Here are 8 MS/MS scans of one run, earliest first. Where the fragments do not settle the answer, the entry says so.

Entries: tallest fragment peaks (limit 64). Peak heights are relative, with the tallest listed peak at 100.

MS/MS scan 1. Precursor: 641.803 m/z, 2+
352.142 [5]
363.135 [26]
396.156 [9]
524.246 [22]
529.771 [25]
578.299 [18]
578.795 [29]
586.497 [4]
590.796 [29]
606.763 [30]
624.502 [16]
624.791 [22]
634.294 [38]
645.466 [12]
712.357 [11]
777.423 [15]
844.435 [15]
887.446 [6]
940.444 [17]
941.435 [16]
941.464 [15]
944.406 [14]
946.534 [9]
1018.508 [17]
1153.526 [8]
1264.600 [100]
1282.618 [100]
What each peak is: none
Leading candidate: no peptide assigned

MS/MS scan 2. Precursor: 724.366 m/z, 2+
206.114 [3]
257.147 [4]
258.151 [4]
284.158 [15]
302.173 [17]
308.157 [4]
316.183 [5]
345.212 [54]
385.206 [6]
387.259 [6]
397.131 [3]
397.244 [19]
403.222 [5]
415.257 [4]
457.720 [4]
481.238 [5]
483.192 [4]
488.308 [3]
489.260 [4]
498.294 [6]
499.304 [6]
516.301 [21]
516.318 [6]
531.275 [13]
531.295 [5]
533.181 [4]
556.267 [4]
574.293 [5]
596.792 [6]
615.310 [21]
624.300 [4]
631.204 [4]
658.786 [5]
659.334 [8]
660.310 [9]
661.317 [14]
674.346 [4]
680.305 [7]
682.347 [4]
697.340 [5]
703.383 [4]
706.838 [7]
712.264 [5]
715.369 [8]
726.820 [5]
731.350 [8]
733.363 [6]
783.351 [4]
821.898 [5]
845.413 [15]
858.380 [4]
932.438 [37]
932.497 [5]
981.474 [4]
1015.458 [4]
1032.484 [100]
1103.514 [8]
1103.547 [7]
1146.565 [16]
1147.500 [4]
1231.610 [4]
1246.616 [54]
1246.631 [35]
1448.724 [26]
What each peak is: none
Leading candidate: no confident match
Some peaks fit a peptide that may have been co-isolated: TVTITSNAEGQPTK (2+), giving b3 302.173, y3 345.212, b4 415.257, b5 516.301, y6 659.334, y12 1246.631

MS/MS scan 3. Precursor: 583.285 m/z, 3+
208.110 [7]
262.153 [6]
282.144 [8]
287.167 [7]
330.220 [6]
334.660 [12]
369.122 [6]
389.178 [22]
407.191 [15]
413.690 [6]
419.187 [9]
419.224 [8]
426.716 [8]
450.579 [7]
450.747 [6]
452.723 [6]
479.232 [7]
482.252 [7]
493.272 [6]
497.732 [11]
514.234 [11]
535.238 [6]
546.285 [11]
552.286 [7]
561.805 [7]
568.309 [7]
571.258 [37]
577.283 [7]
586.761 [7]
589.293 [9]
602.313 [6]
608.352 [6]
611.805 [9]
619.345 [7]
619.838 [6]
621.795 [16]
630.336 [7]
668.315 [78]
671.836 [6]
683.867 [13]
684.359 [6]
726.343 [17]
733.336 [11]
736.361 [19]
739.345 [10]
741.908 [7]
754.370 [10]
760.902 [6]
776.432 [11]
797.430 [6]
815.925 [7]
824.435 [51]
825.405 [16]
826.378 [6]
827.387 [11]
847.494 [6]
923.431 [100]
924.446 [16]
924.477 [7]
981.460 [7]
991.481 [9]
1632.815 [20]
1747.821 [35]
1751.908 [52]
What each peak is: none
Leading candidate: unknown

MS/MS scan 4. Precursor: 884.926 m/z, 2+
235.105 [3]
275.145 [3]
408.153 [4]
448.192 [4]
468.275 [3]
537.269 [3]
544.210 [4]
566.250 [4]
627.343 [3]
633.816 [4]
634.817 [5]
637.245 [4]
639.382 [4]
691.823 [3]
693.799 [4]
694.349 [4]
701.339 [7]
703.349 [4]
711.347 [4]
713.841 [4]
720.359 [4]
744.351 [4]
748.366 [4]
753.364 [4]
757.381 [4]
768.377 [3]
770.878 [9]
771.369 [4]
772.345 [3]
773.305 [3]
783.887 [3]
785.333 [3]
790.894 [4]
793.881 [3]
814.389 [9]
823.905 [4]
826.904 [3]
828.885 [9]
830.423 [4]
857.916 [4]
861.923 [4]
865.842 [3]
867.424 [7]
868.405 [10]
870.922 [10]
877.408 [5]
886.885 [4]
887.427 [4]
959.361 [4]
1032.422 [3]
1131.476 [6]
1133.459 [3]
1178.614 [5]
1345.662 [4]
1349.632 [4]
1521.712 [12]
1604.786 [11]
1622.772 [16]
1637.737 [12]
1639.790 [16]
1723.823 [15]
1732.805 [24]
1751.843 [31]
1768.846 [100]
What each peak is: none
Leading candidate: unknown

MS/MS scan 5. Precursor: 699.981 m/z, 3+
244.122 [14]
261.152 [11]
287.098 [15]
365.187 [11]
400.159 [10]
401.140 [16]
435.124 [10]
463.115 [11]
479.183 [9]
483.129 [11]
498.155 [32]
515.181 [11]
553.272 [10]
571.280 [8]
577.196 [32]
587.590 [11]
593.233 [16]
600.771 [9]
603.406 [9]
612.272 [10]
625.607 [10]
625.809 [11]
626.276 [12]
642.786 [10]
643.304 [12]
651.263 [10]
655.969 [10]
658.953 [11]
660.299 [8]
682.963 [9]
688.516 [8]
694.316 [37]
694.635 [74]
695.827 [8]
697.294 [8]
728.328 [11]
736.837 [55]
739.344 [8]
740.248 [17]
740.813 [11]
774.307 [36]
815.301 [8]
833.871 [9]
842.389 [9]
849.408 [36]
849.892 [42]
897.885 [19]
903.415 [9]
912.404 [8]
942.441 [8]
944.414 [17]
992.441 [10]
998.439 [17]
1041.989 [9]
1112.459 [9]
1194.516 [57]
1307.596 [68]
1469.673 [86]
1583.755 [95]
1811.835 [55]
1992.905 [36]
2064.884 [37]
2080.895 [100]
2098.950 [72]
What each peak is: none
Leading candidate: no peptide assigned

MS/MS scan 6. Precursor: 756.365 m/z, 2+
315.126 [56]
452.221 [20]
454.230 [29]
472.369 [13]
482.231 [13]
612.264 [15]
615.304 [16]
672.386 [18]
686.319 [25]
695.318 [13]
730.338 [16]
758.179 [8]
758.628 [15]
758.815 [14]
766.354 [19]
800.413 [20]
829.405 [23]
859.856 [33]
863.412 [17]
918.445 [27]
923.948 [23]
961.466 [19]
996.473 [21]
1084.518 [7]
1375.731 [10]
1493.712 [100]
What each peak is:
  918.445 y8
  695.318 b6
  766.354 b7 +A
  961.466 b9-H2O
Leading candidate: NAFFNTAVNEEQK
Confidence in the match: 65%
Other possibilities: anything else, probability 35%

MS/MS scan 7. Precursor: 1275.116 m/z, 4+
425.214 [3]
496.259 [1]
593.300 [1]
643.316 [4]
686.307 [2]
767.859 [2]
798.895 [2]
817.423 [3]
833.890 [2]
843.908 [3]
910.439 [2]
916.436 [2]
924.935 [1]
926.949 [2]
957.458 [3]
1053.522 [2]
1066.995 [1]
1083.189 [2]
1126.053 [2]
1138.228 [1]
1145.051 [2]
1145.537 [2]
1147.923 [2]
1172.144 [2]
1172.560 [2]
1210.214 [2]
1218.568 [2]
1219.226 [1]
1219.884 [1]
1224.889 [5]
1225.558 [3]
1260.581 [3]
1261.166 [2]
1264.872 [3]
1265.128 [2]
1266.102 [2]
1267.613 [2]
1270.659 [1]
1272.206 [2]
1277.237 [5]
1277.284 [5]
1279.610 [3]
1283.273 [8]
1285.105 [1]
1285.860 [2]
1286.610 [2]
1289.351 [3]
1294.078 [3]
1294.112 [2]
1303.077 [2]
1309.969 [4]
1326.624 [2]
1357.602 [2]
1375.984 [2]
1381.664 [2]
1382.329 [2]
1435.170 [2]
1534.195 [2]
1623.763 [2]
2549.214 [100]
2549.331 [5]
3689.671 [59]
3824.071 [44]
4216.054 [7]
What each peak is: none
Leading candidate: no confident match

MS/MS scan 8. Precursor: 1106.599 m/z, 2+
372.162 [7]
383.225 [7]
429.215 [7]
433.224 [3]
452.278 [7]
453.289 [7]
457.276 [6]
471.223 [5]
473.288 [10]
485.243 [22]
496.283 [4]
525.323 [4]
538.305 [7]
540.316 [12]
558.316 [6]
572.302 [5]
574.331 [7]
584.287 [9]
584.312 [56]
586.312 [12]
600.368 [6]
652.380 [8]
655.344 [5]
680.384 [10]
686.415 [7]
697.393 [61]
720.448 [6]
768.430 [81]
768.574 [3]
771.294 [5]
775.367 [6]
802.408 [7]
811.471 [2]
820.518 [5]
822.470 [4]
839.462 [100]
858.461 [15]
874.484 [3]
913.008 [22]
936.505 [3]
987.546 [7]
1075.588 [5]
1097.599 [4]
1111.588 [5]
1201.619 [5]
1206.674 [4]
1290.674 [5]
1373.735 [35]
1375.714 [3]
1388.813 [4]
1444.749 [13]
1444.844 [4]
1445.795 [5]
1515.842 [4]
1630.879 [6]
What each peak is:
  936.505 y17^2+
  1097.599 precursor-H2O^2+
Leading candidate: VSPGLRGGLNLSTLTNIDDNR
Confidence in the match: 55%
Other possibilities: anything else, probability 45%

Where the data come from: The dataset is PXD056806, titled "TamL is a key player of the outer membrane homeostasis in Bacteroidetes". The sample analysed here came from Flavobacterium johnsoniae. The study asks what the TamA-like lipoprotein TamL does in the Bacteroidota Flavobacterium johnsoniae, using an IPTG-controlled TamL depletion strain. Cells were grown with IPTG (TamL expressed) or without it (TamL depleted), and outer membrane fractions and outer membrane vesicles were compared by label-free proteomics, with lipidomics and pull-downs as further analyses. Recorded for this sample: medium: CYE medium. Digested with trypsin. Note that the instrument was timsTOF Pro.